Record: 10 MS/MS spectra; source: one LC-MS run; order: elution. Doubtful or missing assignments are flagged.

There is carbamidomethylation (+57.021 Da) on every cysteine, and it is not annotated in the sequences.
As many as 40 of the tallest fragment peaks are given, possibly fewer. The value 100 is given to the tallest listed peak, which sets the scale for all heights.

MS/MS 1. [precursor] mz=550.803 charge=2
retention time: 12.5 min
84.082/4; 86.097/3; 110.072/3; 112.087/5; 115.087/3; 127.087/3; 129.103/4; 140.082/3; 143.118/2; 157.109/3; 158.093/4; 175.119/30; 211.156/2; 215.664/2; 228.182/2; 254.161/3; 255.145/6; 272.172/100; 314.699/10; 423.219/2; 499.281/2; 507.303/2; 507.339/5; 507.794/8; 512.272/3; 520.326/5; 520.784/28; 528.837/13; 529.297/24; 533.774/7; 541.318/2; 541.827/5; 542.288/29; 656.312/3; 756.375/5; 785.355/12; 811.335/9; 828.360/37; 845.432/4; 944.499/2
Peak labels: 175.119 y1; 845.432 y8; 423.219 y8^2; 944.499 y9; 157.109 y1-H2O; 158.093 y1-NH3; 228.182 a2; 542.288 precursor-NH3^2; 112.087 imm R-NH3
Candidate: RVPCAVVSGR
Certainty: 55%

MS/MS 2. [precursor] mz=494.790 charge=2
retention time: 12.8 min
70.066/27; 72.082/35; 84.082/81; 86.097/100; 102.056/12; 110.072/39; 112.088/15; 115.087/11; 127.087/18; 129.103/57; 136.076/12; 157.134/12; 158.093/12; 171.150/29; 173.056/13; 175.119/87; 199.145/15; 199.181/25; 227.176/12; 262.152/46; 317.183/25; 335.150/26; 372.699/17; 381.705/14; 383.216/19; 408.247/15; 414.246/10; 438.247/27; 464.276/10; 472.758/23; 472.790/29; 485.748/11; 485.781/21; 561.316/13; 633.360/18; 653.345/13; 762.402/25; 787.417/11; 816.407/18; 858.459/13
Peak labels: 175.119 y1; 383.216 y3; 633.360 y5; 317.183 y5^2; 762.402 y6; 381.705 y6^2; 438.247 y7^2; 227.176 b2; 158.093 y1-NH3; 372.699 y6-H2O^2; 858.459 y7-NH3; 199.181 a2; 485.781 precursor-H2O^2; 86.097 imm L/I; 102.056 imm E; 110.072 imm H; 112.088 imm R-NH3
Candidate: ILEHLAHR
Certainty: 80%

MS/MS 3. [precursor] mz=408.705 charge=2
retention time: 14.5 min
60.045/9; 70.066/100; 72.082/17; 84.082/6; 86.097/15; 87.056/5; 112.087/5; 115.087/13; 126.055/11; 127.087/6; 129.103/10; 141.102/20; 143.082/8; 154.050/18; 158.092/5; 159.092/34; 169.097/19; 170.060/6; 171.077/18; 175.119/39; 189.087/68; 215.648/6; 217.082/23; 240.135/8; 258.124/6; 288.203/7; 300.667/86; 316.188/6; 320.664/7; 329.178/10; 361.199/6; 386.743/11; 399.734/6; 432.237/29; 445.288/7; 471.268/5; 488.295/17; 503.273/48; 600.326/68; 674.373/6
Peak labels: 175.119 y1; 361.199 y2; 432.237 y3; 503.273 y4; 600.326 y5; 300.667 y5^2; 217.082 b2; 158.092 y1-NH3; 60.045 a1; 189.087 a2; 115.087 int. AA-CO; 141.102 int. PA-CO; 143.082 int. AA; 169.097 int. PA; 240.135 int. PAA; 258.124 int. AW; 70.066 imm P; 112.087 imm R-NH3; 159.092 imm W
Candidate: SEPAAWR
Certainty: 85%
Chemical formula: C36H53N11O11
Calculated mass: 815.3926 Da

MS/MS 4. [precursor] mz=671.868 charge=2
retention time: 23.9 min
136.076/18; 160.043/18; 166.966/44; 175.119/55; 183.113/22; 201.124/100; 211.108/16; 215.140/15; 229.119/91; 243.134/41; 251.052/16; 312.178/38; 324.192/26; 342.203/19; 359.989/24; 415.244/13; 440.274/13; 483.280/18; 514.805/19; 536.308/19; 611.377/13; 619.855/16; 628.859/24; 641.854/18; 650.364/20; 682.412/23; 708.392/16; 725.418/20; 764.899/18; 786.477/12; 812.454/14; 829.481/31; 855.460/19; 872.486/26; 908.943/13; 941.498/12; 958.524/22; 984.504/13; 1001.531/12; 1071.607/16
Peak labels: 175.119 y1; 872.486 y6; 1001.531 y7; 229.119 b2; 342.203 b3; 855.460 y6-NH3; 984.504 y7-NH3; 211.108 b2-H2O; 324.192 b3-H2O; 201.124 a2
Candidate: LDLEQWIRNR
Certainty: 65%

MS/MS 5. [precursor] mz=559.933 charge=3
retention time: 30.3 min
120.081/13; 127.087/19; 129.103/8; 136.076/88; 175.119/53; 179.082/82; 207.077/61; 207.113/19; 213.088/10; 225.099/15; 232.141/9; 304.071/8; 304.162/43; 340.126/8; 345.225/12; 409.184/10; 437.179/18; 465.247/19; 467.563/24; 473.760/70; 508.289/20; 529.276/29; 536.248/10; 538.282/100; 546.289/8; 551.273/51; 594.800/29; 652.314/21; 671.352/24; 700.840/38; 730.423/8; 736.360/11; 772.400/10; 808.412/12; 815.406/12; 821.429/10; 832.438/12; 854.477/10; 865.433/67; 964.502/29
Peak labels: -
Candidate: none found

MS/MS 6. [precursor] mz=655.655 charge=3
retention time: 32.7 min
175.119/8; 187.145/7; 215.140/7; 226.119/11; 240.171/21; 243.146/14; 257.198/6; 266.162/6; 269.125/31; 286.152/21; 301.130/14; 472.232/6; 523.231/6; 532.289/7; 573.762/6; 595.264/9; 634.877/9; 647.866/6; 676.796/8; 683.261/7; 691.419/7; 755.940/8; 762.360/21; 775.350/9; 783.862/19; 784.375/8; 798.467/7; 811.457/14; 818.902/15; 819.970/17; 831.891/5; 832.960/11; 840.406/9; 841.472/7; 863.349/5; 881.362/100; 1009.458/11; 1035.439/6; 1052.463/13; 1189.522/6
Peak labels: -
Candidate: no confident match

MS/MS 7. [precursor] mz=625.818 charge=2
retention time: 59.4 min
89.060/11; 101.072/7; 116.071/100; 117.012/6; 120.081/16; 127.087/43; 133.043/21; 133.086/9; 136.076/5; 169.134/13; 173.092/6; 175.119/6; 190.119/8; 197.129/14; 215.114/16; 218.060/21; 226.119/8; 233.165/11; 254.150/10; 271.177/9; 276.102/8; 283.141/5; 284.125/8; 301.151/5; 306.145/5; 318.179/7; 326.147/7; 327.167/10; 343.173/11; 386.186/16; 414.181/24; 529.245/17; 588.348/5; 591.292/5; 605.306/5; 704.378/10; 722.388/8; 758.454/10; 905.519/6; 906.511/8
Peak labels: 116.071 y1; 276.102 y2; 529.245 y5; 318.179 b3; 722.388 b7; 414.181 y4-H2O; 605.306 b6-H2O; 704.378 b7-H2O; 233.165 a2; 254.150 int. PVG; 306.145 int. FGT; 120.081 imm F; 133.043 imm C(cam)
Candidate: LFGTGFVPVGCP
Certainty: 80%

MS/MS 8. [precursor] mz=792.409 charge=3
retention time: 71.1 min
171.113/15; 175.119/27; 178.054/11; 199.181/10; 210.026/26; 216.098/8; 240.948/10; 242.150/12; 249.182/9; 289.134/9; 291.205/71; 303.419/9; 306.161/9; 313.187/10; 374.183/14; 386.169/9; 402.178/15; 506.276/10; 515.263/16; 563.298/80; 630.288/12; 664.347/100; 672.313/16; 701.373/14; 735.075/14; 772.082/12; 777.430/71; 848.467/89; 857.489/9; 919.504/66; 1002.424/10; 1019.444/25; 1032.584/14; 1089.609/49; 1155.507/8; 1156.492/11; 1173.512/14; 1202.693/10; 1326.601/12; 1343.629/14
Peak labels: -
Candidate: unknown

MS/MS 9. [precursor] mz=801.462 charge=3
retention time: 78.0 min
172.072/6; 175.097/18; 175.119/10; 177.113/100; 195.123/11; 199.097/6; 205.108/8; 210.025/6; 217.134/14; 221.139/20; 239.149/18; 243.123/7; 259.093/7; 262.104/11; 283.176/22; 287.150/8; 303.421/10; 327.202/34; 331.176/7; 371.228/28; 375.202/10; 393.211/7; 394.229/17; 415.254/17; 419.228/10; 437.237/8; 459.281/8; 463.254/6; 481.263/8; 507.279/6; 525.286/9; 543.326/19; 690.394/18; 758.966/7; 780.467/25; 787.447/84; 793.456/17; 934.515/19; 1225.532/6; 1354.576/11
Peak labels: -
Candidate: not identified

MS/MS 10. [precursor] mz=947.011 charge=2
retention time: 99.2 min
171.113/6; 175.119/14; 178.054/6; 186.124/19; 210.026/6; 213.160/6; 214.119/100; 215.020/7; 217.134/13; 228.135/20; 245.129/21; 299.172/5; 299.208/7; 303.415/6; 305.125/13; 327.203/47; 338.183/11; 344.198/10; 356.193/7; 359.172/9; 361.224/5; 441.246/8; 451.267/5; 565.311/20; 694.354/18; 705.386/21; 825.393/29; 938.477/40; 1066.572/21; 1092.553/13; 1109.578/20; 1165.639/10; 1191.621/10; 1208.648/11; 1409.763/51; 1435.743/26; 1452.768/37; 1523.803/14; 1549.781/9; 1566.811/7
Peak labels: -
Candidate: unassigned

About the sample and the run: The sample is from Candidatus Nitrospira inopinata. The digesting enzyme was trypsin. These are HCD spectra acquired on Q Exactive HF.